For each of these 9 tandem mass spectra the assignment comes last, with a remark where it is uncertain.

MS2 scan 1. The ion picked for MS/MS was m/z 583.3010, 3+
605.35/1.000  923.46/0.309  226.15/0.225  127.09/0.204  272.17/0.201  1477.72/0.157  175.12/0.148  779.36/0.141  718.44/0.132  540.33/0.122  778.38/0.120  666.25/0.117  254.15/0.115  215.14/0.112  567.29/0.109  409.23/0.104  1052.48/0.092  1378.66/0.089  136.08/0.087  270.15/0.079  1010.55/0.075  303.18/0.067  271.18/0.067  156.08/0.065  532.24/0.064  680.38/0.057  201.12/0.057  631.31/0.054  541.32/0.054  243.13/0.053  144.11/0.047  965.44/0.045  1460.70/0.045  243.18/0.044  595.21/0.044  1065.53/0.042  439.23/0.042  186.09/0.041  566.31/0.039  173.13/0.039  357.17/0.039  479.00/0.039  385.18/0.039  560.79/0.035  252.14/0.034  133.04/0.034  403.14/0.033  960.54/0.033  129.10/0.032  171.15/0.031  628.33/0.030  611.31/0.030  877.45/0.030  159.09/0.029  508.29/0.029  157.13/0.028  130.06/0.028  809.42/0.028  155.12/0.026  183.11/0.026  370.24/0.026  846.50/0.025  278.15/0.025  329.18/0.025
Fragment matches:
b_2-H2O^2+	127.09
imm. C(cam)	133.04
a_1	144.11
y_1	175.12
a_2	243.18
b_2-NH3	254.15
b_2	271.18
y_2	272.17
y_5^2+	303.18
b_3	370.24
int. C(+57.02)NQ	403.14
y_3	409.23
y_4	508.29
y_9^2+	560.79
y_5	605.35
b_5-NH3	611.31
b_5	628.33
y_6	718.44
b_13-H2O^2+	778.38
y_7	846.50
y_8	960.54
y_11	1378.66
y_12-NH3	1460.70
y_12	1477.72
Best candidate: K(+43.01)VVEEC(+57.02)NQLPVHPR, probability 65% or (+43.01)-KVVEEC(+57.02)NQLPVHPR, probability 25%
The site of the modification is ambiguous.

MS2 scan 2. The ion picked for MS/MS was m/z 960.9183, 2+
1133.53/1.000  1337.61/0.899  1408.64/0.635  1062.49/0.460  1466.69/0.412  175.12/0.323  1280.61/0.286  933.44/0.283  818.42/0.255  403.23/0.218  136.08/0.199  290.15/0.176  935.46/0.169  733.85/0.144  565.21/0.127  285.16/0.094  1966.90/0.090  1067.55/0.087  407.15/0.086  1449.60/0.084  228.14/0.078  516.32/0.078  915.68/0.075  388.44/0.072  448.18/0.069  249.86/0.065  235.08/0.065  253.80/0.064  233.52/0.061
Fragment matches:
imm. Y	136.08
y_1	175.12
int. SM(+15.99)	235.08
y_2	290.15
y_3	403.23
b_5-CH4SO	448.18
y_4	516.32
b_6-H2O	565.21
y_7	818.42
y_8	933.44
y_9	1062.49
y_10	1133.53
y_11	1280.61
y_12	1337.61
y_13	1408.64
Best candidate: GGYSM(+15.99)AGFAEDC(+57.02)AALLDR at M+1, probability 99%

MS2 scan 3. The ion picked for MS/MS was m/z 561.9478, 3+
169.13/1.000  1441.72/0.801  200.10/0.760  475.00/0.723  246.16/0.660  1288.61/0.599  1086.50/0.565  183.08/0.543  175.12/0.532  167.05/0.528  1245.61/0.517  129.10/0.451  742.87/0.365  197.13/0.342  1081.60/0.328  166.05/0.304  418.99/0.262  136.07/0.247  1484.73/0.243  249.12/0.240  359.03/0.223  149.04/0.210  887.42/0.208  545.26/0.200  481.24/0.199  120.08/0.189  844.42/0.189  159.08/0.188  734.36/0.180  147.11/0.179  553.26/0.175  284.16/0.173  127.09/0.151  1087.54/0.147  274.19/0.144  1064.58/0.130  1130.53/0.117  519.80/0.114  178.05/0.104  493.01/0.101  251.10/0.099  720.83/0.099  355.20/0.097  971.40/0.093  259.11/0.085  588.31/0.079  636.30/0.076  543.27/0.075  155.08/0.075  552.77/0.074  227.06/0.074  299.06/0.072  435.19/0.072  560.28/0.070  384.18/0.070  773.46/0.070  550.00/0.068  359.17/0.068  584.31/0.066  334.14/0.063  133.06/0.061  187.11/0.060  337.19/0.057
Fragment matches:
y_1-H2O	129.10
y_1	147.11
b_2-NH3	183.08
b_2	200.10
int. PVS	284.16
int. PVSA	355.20
y_4	584.31
y_12-NH3^2+	636.30
y_14-NH3^2+	734.36
y_14^2+	742.87
y_7	887.42
y_10	1130.53
y_12	1288.61
y_14	1484.73
Best candidate: AQPVSAGSVSSEHEK(+43.01)K, probability 35% or other, probability 65%

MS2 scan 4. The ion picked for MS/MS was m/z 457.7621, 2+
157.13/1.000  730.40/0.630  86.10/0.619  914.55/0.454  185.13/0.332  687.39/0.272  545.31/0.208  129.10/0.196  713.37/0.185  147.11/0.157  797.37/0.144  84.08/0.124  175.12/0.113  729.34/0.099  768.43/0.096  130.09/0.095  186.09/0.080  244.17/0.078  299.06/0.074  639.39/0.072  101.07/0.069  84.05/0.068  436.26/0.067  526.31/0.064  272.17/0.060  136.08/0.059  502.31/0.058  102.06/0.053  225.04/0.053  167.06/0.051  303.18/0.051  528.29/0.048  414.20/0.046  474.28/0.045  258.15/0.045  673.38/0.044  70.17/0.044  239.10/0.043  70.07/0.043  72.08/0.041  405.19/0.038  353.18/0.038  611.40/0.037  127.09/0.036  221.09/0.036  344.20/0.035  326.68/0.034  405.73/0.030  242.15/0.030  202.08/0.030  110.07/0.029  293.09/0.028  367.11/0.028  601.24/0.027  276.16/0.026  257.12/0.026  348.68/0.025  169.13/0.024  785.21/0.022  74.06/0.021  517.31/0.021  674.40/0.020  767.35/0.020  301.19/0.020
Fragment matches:
imm. Q-NH3	84.05
imm. L/I	86.10
imm. Q	101.07
a_2	157.13
y_1	175.12
b_2	185.13
int. GQ	186.09
b_3	242.15
int. GQA	257.12
y_2	303.18
b_4-NH3	353.18
y_3	474.28
y_4-NH3	528.29
y_4	545.31
y_5	673.38
y_6-NH3	713.37
y_6	730.40
Best candidate: AIGQAK(+43.01)QR, probability 90%

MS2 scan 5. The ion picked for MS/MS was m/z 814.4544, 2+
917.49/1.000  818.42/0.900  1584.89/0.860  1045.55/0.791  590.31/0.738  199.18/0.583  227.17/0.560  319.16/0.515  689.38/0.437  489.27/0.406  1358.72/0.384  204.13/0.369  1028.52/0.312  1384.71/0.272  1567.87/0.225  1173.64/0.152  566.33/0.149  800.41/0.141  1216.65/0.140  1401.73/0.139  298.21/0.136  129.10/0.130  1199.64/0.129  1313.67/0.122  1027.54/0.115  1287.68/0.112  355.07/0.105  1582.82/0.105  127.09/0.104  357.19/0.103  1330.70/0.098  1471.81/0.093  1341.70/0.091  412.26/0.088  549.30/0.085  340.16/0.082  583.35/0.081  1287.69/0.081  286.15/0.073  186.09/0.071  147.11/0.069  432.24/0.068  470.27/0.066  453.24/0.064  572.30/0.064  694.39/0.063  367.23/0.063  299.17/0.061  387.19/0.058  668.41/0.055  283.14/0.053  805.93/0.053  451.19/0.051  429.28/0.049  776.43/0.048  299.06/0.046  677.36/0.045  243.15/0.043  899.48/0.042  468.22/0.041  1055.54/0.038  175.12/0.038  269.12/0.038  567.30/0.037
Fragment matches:
y_1-H2O	129.10
y_1	147.11
int. AN	186.09
a_2	199.18
y_2	204.13
b_2	227.17
int. NK(+43.01)	286.15
b_3	298.21
int. LAN	299.17
y_3	319.16
int. ANK(+43.01)	357.19
int. EVTG	387.19
b_4	412.26
y_4	432.24
b_8^2+	470.27
y_5	489.27
b_5-NH3	566.33
y_6-H2O	572.30
b_5	583.35
y_6	590.31
y_7	689.38
b_6-NH3	694.39
y_8-H2O	800.41
y_8	818.42
y_9-H2O	899.48
y_9	917.49
y_10-H2O	1027.54
y_10-NH3	1028.52
y_10	1045.55
y_11	1216.65
y_12-NH3	1313.67
y_12	1330.70
y_13-NH3	1384.71
y_13	1401.73
Best candidate: LLANK(+43.01)QVEVTGLDGK, probability 90%

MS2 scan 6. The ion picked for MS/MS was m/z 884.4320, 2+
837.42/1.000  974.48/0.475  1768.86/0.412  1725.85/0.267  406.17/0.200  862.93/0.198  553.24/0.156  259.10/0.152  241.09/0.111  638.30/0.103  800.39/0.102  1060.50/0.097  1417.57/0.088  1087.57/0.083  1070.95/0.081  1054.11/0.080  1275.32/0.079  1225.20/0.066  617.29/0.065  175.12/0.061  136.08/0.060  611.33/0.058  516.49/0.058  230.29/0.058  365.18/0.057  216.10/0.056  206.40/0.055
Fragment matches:
y_1	175.12
b_2-H2O	241.09
b_2	259.10
b_3	406.17
b_4	553.24
y_5	611.33
y_7	837.42
y_8	974.48
y_9	1087.57
Best candidate: (+43.01)-SQFFQIHPENPQPR, probability 90%

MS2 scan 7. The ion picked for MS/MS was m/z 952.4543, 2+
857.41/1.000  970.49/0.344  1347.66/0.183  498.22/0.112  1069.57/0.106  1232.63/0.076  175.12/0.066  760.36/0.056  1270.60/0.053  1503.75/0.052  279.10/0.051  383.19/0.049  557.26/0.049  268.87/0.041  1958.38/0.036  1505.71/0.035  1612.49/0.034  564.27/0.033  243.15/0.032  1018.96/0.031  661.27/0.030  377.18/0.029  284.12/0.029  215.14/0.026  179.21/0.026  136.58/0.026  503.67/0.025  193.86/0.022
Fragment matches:
y_1	175.12
int. DY	279.10
int. PEGV	383.19
int. PEGVD	498.22
b_6	557.26
y_7	760.36
y_8	857.41
y_9	970.49
y_10	1069.57
y_11	1232.63
y_12	1347.66
y_14	1503.75
Best candidate: SSPEGVDYVIPGNDDAIR, probability 90%

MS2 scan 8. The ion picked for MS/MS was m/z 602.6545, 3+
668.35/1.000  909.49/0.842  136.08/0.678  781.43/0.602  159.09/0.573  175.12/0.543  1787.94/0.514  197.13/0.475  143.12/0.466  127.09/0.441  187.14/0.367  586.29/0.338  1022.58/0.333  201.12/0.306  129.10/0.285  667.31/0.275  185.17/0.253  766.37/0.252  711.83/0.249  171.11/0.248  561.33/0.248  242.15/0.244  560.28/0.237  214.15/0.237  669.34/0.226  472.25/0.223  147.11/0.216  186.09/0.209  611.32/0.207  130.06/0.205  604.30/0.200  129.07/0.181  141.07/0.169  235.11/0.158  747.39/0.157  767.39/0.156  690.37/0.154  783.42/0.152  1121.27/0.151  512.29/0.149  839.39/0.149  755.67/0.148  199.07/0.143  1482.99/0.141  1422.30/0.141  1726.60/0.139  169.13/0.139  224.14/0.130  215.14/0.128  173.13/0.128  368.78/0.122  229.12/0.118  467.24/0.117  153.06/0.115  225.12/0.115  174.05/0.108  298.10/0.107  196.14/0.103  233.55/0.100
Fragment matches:
y_1	175.12
a_2	214.15
b_2-H2O	224.14
b_2-NH3	225.12
b_2	242.15
y_9^2+	561.33
y_4	611.32
b_6-H2O	667.31
y_5	668.35
y_11^2+	690.37
y_12^2+	747.39
b_7-H2O	766.37
y_6	781.43
y_7	909.49
y_8	1022.58
Best candidate: QLANEEVIQLGH(+57.02)IER, probability 55% or QLANEEVIQLGHIE(+57.02)R, probability 15% or other, probability 30%
The site of the modification is ambiguous.

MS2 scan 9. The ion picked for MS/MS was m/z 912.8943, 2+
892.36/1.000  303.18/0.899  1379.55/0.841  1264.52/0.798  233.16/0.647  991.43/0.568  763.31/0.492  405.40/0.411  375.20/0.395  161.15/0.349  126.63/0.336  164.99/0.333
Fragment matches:
a_2	233.16
y_3	303.18
b_3	375.20
y_7	763.31
y_8	892.36
y_9	991.43
y_12	1264.52
y_13	1379.55
Best candidate: IFNADGSEVEQC(+57.02)GN(+0.98)GAR, probability 90%

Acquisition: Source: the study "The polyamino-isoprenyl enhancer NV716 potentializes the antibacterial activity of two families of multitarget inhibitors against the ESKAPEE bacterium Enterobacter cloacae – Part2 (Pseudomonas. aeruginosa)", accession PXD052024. The sample under study is from Pseudomonas aeruginosa BWHPSA046. Digest: trypsin. Mass spectrometer used: Q Exactive Plus. Charge deconvolution was applied to those fragments whose charge was readable.